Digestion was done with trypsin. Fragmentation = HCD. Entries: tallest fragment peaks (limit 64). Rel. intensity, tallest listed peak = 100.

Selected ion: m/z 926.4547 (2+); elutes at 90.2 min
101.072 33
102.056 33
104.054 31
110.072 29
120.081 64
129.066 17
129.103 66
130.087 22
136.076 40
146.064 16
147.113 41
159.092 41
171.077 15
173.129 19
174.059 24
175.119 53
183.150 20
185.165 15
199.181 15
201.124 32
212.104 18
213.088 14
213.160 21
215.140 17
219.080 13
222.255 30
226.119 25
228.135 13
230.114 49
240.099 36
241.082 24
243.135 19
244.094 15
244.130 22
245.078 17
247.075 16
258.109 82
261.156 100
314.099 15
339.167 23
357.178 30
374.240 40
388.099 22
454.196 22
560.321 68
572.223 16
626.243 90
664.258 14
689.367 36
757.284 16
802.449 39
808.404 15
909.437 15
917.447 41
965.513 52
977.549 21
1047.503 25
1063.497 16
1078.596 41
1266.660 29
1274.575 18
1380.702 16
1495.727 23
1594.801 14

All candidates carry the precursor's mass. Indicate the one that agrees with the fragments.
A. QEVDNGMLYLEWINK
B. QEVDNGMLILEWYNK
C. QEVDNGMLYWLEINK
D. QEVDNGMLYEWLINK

A
For the b and y ions, the match counts are 14 for A, 10 for B, 12 for C and 12 for D.

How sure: 0.99
Interpreted peaks: 261.156 y2; 626.243 b6-NH3; 258.109 b2; 560.321 y4; 129.103 y1-H2O; 965.513 y7; 230.114 a2; 147.113 y1; 917.447 prec-H2O++; 159.092 imm W; 1078.596 y8; 136.076 imm Y; 374.240 y3; 802.449 y6; 689.367 y5; 240.099 b2-H2O; 102.056 imm E; 101.072 a1; 104.054 imm M; 357.178 b3; 1266.660 y10; 241.082 b2-NH3; 339.167 b3-H2O; 1495.727 y12; 130.087 y1-NH3; 454.196 b4-H2O; 244.130 y2-NH3; 243.135 LE internal; 1274.575 b11-H2O; 215.140 LE-CO internal; 1380.702 y11; 757.284 b7-NH3; 1594.801 y13; 228.135 IN internal